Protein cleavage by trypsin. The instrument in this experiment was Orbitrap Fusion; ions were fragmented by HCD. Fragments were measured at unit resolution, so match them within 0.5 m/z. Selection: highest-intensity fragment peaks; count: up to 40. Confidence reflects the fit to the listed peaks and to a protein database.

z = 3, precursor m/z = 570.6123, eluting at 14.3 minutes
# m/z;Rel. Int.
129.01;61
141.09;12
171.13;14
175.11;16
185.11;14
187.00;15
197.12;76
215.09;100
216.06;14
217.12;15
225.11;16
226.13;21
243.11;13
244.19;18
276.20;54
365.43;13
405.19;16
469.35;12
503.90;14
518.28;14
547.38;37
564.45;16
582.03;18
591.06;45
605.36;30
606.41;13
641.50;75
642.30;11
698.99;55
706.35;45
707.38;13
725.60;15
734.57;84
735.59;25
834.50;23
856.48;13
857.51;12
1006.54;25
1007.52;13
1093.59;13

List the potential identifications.
EIADTSSGDKTSLETR - confident

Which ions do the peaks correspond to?
175.11 (y1+); 215.09 (a2+); 225.11 (b2-H2O+); 243.11 (b2+); 276.20 (y2+); 365.43 (y10+++); 405.19 (y3+); 503.90 (y9++); 518.28 (y4+); 547.38 (y10++); 582.03 (y11-H2O++); 591.06 (y11++); 605.36 (y5+); 606.41 (y5+ isotope); 641.50 (y12++); 698.99 (y13++); 706.35 (y6+); 707.38 (y6+ isotope); 725.60 (y14-H2O++); 734.57 (y14++); 834.50 (y7+); 1006.54 (y9+); 1007.52 (y9+ isotope); 1093.59 (y10+)

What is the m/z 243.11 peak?
The peak at m/z 243.11 comes from b2+, that is, the first 2 residues (EI), charge 1+.

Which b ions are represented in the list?
b2.

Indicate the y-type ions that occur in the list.
y1, y2, y3, y4, y5, y6, y7, y9, y10, y11, y12, y13 and y14.

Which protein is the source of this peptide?
Annexin (A0A8D1TFV6), residues 531 to 546; number of other genes with the same peptide: 40.